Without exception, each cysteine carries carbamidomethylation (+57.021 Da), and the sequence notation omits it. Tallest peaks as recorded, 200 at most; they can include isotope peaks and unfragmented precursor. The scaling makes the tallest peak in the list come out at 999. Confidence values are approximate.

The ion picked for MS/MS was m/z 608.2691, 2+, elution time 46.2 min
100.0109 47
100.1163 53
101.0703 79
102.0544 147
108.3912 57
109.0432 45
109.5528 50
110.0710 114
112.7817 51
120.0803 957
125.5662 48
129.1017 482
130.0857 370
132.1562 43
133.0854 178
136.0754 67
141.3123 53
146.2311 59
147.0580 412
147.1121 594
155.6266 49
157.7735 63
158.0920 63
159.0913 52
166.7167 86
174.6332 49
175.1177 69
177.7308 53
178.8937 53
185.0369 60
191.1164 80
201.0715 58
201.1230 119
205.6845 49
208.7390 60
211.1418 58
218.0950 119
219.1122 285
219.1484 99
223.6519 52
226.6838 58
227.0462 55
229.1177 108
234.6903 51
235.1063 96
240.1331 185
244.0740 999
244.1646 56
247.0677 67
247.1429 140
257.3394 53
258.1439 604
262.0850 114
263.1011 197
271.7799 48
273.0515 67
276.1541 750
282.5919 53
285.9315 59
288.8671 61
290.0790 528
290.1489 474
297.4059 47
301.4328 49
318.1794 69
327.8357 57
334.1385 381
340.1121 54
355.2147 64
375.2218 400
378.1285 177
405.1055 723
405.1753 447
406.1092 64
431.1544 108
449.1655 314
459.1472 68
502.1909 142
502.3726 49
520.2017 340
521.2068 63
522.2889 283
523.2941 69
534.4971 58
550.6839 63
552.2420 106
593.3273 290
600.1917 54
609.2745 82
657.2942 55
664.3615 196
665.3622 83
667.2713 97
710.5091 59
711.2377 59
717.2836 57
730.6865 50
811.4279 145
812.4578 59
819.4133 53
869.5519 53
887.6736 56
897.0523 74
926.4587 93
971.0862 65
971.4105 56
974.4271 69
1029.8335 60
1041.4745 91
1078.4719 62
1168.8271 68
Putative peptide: [Carbamyl]-MDDFAAFVEK, firm, 99%
Modifications: carbamylation on the N-terminus; Intensity explained: 63%; Protein match: Albumin (ALB, P02768); Taxon: Homo sapiens; Residues whose order the peaks leave open: none
Ion assignments: [(102.0544, "imm E"), (120.0803, "imm F"), (129.1017, "y1-H2O"), (130.0857, "y1-NH3"), (147.0580, "a1"), (147.1121, "y1"), (191.1164, "int(FA-CO)"), (201.1230, "int(VE-CO)"), (219.1122, "int(FA)"), (219.1484, "int(FV-CO)"), (229.1177, "int(VE)"), (235.1063, "int(DF-CO)"), (247.1429, "int(FV)"), (258.1439, "y2-H2O"), (262.0850, "a2"), (263.1011, "int(DF)"), (276.1541, "y2"), (290.0790, "b2"), (290.1489, "int(FAA)"), (318.1794, "int(AFV)"), (334.1385, "int(DFA)"), (375.2218, "y3"), (378.1285, "int(DDF)"), (405.1055, "b3"), (405.1753, "int(DFAA)"), (406.1092, "b3 M+1"), (449.1655, "int(DDFA)"), (522.2889, "y4"), (523.2941, "y4 M+1"), (593.3273, "y5"), (664.3615, "y6"), (665.3622, "y6 M+1"), (811.4279, "y7"), (926.4587, "y8"), (1041.4745, "y9")]

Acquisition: The sample was sourced from Homo sapiens. The sample: clinical group: histologically normal; time: adult; material: lung; extract: SDS-PAGE gel protein fractionation; method: gel fractionation, LTQ Orbitrap Velos; fraction: 08. How were the ions fragmented? By HCD.